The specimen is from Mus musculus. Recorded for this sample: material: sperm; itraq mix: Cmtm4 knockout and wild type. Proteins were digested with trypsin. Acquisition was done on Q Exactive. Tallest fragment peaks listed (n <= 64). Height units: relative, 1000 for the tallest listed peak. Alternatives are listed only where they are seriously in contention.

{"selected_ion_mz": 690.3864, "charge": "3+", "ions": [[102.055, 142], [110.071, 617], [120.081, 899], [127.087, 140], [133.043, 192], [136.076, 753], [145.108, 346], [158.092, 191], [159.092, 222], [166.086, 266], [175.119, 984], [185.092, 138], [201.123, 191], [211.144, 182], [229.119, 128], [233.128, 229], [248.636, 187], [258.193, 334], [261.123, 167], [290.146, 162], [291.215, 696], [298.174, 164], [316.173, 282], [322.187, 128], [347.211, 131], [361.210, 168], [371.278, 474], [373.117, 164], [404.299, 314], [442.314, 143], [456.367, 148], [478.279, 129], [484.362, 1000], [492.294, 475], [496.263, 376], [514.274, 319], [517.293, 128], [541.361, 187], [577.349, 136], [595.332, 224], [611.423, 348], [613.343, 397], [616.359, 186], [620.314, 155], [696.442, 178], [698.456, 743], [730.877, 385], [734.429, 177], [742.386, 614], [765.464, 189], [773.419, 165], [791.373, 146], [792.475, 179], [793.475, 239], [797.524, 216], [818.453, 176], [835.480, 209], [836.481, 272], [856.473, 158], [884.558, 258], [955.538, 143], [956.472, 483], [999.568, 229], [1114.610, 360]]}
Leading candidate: [iTRAQ4plex]-LILPDC[Carbamidomethyl]VDDSVSPIILR
Match probability: 99%
Close rivals: none found
Modified residues: an iTRAQ 4-plex tag on the N-terminus and carbamidomethylation on C6
Bond coverage: 11 of 16
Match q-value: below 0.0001
Measured neutral mass: 2068.137 Da
Order not shown by the fragments: P4-D5, P13-L16
Identified fragments: 484.36 [b3], 175.12 [y1], 698.46 [y6], 371.28 [b2], 1114.61 [y10], 611.42 [y5], 145.11 [cleaved tag], 258.19 [b1], 884.56 [y8], 797.52 [y7], 133.04 [immonium C(cam)], 158.09 [y1-NH3], 696.44 [b5], 298.17 [internal-SPI], 373.12 [internal-PDC[Carbamidomethyl]], 856.47 [b6], 456.37 [a3], 955.54 [b7]